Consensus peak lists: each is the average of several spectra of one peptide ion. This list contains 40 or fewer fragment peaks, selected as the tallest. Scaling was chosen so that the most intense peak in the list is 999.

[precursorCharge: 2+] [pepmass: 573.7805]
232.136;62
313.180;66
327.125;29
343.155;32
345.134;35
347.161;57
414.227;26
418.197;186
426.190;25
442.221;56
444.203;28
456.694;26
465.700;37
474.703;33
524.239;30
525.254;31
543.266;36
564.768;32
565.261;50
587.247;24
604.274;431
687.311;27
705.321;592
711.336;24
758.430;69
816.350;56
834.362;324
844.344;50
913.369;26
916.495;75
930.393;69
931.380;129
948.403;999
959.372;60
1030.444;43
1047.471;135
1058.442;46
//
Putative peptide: VVNETWADGR [firm, 99%]
Mods: none
Formula: C49H75N15O17
Intensity explained: 91%
Backbone bonds with an ion: 8 of 9
Marked peaks: y8 = 948.403 | y6 = 705.321 | y5 = 604.274 | y7 = 834.362 | y4 = 418.197 | y9 = 1047.471 | y8-17 = 931.380 | y8-18 = 930.393 | b3 = 313.180 | y2 = 232.136 | y3 = 347.161 | y7-18 = 816.350 | b4 = 442.221 | precursor-17^2 = 565.261 | y9-17 = 1030.444 | y8-18^2 = 465.700 | b5 = 543.266 | NET internal = 345.134 | y8^2 = 474.703 | VNE internal = 343.155 | precursor-18^2 = 564.768 | b5-18 = 525.254 | y9^2 = 524.239 | NET-18 internal = 327.125 | VNET internal = 444.203 | y6-18 = 687.311 | a4 = 414.227 | b6-18 = 711.336 | y5-17 = 587.247

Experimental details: Species sampled: Zea mays. MS2 fragmentation method: CID.